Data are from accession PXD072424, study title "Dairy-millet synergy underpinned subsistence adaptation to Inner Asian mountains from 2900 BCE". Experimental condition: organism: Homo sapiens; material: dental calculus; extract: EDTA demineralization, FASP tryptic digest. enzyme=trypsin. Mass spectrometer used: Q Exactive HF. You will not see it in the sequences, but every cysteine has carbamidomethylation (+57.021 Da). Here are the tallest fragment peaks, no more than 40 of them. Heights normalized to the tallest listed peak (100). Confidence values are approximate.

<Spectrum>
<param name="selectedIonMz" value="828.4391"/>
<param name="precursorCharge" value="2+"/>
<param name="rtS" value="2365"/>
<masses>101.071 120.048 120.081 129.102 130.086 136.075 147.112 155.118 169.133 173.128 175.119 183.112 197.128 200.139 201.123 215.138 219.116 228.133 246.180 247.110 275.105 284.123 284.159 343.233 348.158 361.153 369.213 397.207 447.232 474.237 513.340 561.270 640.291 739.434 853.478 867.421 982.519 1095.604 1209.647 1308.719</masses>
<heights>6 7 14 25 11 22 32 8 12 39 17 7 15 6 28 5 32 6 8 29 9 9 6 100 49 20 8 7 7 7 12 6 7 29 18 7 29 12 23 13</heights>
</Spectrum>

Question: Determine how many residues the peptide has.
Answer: Residues: 15.

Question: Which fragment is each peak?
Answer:
  147.112 y1
  246.180 y2
  343.233 y3
  513.340 y5
  739.434 y7
  853.478 y8
  982.519 y9
  1095.604 y10
  1209.647 y11
  1308.719 y12
  201.123 b2
  348.158 b3
  561.270 b5
  129.102 y1-H2O
  130.086 y1-NH3
  183.112 b2-H2O
  284.159 b3-CH4SO
  173.128 a2
  169.133 internal-PV-CO
  197.128 internal-PV
  200.139 internal-NI-CO
  219.116 internal-VM(ox)-CO
  228.133 internal-NI
  247.110 internal-VM(ox)
  284.123 internal-PEG
  361.153 internal-M(ox)VN
  397.207 internal-PEGI
  474.237 internal-M(ox)VNI

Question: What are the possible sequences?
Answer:
* TVM(ox)VNIENPEGIPVK | firm, 99%

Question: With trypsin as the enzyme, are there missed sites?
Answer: There are none.

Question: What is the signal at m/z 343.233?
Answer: m/z 343.233 is y3: the last 3 residues (PVK), charge 1+.

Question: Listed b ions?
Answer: b2, b3 and b5.

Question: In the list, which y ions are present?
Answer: y1, y2, y3, y5, y7, y8, y9, y10, y11 and y12.